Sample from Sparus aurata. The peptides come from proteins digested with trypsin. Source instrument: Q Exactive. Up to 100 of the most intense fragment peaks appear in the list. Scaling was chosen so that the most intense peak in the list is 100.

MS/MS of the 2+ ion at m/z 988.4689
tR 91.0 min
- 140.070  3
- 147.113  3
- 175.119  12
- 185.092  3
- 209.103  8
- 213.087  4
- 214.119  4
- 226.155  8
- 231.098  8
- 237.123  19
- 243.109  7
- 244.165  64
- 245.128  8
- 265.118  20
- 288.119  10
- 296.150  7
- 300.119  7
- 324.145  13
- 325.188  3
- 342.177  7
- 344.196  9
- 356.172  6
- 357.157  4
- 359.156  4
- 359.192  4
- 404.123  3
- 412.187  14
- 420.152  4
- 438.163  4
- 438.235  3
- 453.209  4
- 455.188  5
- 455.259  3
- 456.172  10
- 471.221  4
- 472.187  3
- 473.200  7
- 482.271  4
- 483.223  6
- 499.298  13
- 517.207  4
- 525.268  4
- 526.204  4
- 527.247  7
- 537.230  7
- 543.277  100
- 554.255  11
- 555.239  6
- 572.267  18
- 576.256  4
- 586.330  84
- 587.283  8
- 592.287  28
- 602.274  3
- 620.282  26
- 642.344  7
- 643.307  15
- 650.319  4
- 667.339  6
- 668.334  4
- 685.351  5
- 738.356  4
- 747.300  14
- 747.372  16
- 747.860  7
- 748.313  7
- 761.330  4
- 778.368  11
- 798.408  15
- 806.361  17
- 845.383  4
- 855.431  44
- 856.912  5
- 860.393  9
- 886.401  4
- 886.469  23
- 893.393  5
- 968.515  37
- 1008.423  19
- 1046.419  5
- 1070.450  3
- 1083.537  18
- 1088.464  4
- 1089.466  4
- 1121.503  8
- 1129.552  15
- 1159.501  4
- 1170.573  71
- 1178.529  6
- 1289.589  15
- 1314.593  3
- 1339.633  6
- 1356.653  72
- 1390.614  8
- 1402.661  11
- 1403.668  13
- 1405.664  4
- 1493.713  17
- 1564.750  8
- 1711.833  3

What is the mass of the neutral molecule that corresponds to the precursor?
1974.923 Da, i.e. (m/z − 1.00728) × 2.

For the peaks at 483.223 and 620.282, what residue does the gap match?
Peak-to-peak difference 137.059; matches histidine (H), residue mass 137.059.

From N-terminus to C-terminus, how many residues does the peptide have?
The peptide is 17 residues long.

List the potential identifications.
TYFAHWSDLGPDSPQVR (99%)

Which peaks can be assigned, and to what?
{"175.119": "y1+", "185.092": "internal-SP", "209.103": "internal-AH", "213.087": "internal-PD", "237.123": "a2+", "265.118": "b2+", "296.150": "internal-HW-CO", "300.119": "internal-PDS", "324.145": "internal-HW", "325.188": "internal-PQV", "356.172": "internal-FAH", "412.187": "b3+", "482.271": "y4-NH3+", "483.223": "b4+", "499.298": "y4+", "526.204": "internal-HWSD", "586.330": "y5+", "592.287": "a5+", "602.274": "b5-H2O+", "620.282": "b5+", "738.356": "y13-H2O++", "778.368": "a6+", "798.408": "y7+", "806.361": "b6+", "855.431": "y8+", "893.393": "b7+", "968.515": "y9+", "1008.423": "b8+", "1083.537": "y10+", "1121.503": "b9+", "1170.573": "y11+", "1178.529": "b10+", "1339.633": "y12-NH3+", "1356.653": "y12+", "1390.614": "b12+", "1493.713": "y13+", "1564.750": "y14+"}

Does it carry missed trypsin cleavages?
None present.

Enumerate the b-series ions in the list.
b2, b3, b4, b5, b6, b7, b8, b9, b10 and b12.

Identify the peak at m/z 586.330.
The signal at m/z 586.330 is annotated y5+: the last 5 residues (SPQVR), charge 1+.

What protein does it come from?
Alpha-2 globin (Q19LH2), residues 42 to 58.